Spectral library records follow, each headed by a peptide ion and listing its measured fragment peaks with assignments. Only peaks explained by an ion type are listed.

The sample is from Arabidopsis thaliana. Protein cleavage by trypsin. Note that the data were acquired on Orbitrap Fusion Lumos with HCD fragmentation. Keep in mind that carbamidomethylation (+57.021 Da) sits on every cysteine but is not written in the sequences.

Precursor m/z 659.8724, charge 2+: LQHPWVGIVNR
MZ 110.071 INT 409 [Imm-H]
MZ 175.118 INT 181 [y1]
MZ 225.123 INT 53 [b2-NH3]
MZ 242.150 INT 88 [b2]
MZ 284.140 INT 57 [internal-PW]
MZ 361.197 INT 97 [b3-H2O]
MZ 379.209 INT 294 [b3]
MZ 539.297 INT 50 [y9++]
MZ 539.802 INT 56 [y9++ isotope]
MZ 558.335 INT 119 [y5]
MZ 657.403 INT 132 [y6]
MZ 843.482 INT 106 [y7]
MZ 940.536 INT 1000 [y8]
MZ 1077.596 INT 107 [y9]
P(correct): 99%